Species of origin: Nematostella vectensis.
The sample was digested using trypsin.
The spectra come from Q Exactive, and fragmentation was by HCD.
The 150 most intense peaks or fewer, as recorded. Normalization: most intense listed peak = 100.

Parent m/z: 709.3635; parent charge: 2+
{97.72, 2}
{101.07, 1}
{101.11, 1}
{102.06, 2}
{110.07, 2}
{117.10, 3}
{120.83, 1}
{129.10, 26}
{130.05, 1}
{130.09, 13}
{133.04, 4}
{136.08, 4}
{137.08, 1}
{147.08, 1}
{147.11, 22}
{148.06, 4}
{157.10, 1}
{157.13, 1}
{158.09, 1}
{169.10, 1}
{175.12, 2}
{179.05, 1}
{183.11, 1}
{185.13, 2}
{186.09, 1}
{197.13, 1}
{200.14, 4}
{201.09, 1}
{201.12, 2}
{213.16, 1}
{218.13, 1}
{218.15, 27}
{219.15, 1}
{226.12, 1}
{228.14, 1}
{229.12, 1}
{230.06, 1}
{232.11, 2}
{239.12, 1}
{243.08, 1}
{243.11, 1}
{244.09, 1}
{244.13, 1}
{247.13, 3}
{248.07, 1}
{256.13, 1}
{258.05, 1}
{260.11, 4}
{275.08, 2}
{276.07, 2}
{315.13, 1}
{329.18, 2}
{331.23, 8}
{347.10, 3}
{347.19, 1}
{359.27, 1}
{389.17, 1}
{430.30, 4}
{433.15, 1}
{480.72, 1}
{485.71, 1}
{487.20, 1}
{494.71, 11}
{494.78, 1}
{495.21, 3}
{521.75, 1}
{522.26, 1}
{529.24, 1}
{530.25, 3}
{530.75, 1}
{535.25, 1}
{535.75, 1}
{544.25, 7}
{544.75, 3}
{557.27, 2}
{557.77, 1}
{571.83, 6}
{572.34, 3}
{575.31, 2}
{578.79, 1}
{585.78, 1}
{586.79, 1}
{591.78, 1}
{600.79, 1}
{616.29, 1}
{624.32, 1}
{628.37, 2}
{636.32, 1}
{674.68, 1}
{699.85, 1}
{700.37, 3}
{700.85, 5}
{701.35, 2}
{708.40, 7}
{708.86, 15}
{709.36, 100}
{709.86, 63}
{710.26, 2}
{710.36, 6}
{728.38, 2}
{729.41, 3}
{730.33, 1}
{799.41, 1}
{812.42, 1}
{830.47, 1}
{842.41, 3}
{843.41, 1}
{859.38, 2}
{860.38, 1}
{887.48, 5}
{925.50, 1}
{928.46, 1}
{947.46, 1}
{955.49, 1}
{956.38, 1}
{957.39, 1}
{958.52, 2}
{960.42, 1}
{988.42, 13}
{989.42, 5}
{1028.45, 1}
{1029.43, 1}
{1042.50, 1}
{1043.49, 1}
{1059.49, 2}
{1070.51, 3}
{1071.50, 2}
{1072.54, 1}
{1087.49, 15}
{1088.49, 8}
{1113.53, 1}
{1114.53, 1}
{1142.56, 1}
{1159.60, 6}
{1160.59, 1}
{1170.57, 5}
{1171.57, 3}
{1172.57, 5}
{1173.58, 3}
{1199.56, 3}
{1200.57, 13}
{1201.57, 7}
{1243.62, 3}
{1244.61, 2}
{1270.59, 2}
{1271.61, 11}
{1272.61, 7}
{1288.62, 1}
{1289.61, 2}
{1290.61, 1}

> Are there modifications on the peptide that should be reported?
Affirmative: carbamidomethylation on C1.

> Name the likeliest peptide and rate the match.
C[+57.0215]DAIRNEEVLAK
Estimated confidence: very strong
Alternatives: n/a

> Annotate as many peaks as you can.
m/z 147.11: y1
m/z 218.15: y2
m/z 331.23: y3
m/z 430.30: y4
m/z 571.83: y10^2+
m/z 276.07: b2
m/z 347.10: b3
m/z 616.29: b5
m/z 730.33: b6
m/z 859.38: b7
m/z 988.42: b8
m/z 494.71: b8^2+
m/z 1087.49: b9
m/z 544.25: b9^2+
m/z 1200.57: b10
m/z 600.79: b10^2+
m/z 1271.61: b11
m/z 129.10: y1-H2O
m/z 130.09: y1-NH3
m/z 200.14: y2-H2O
m/z 201.12: y2-NH3
m/z 258.05: b2-H2O
m/z 485.71: b8-H2O^2+
m/z 535.25: b9-H2O^2+
m/z 591.78: b10-H2O^2+
m/z 133.04: a1
m/z 248.07: a2
m/z 960.42: a8
m/z 1059.49: a9
m/z 1172.57: a10
m/z 1243.62: a11
m/z 700.85: precursor-NH3^2+
m/z 709.36: precursor^2+
m/z 157.13: internal AI-CO
m/z 185.13: internal AI
m/z 213.16: internal VL
m/z 229.12: internal EV
m/z 244.09: internal NE
m/z 529.24: internal RNEE
m/z 101.11: Imm-K
m/z 102.06: Imm-E
m/z 219.15: y2 M+1
m/z 495.21: b8^2+ M+1
m/z 535.75: b9-H2O^2+ M+1
m/z 544.75: b9^2+ M+1
m/z 572.34: y10^2+ M+1
m/z 701.35: precursor-NH3^2+ M+1
m/z 709.86: precursor^2+ M+1
m/z 710.36: precursor^2+ M+2
m/z 860.38: b7 M+1
m/z 989.42: b8 M+1
m/z 1088.49: b9 M+1
m/z 1173.58: a10 M+1
m/z 1201.57: b10 M+1
m/z 1272.61: b11 M+1

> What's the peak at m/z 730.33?
You are looking at b6 at m/z 730.33, which corresponds to the first 6 residues (CDAIRN), charge 1+.

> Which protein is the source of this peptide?
Uncharacterized protein (NEMVEDRAFT_v1g208016, A7S7J3), residues 191 to 202 (other genes whose proteins hold it: 6).

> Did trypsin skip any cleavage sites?
1 altogether: after R5.